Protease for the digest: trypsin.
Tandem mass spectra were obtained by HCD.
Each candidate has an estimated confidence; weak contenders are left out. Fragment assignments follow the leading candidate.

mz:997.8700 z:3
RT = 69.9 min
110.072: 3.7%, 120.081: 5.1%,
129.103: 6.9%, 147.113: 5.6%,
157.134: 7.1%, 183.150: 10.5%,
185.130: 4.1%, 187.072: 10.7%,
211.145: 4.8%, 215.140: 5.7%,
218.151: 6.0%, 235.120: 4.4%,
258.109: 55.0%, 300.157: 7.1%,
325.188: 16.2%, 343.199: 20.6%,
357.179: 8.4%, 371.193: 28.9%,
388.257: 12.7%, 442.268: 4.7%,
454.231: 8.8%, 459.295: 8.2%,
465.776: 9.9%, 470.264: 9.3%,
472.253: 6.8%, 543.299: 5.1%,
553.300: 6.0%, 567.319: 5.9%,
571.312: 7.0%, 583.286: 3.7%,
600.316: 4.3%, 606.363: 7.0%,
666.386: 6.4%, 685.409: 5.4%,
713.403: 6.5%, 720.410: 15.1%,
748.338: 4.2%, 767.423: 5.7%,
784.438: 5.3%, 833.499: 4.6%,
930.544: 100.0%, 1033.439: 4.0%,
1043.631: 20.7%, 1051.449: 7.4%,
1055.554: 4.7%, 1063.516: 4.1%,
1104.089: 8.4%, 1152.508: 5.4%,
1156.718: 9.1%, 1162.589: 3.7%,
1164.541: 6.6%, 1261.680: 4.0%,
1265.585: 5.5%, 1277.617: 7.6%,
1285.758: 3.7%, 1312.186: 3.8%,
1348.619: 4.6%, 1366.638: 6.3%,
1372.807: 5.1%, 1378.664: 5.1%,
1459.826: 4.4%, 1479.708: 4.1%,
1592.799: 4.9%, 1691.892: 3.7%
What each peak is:
- 147.113: y1
- 218.151: y2
- 388.257: y4
- 459.295: y5
- 606.363: y6
- 720.410: y7
- 833.499: y8
- 930.544: y9
- 465.776: y9^2
- 1043.631: y10
- 1156.718: y11
- 1285.758: y12
- 1459.826: y14
- 1055.554: y20^2
- 1104.089: y21^2
- 1261.680: y24^2
- 187.072: b2
- 258.109: b3
- 371.193: b4
- 470.264: b5
- 571.312: b6
- 129.103: y1-H2O
- 442.268: y5-NH3
- 553.300: b6-H2O
- 666.386: b7-H2O
- 343.199: a4
- 157.134: AI-CO internal
- 183.150: LP-CO internal
- 185.130: AI internal
- 211.145: LP internal
- 215.140: TL internal
- 235.120: PH internal
- 300.157: DAI internal
- 325.188: PIN internal
- 543.299: PINFA internal
- 600.316: PINFAG internal
- 110.072: immonium H
- 120.081: immonium F
Top candidate: ADAIVTLTPHQGQEASSELLPINFAGLAK
Conf.: high, 90%
Molecular formula: C133H215N35O43
Bonds covered: 19 of 28
Order taken from the database: A1-D2, L7-T8, H10-A15, G26-L27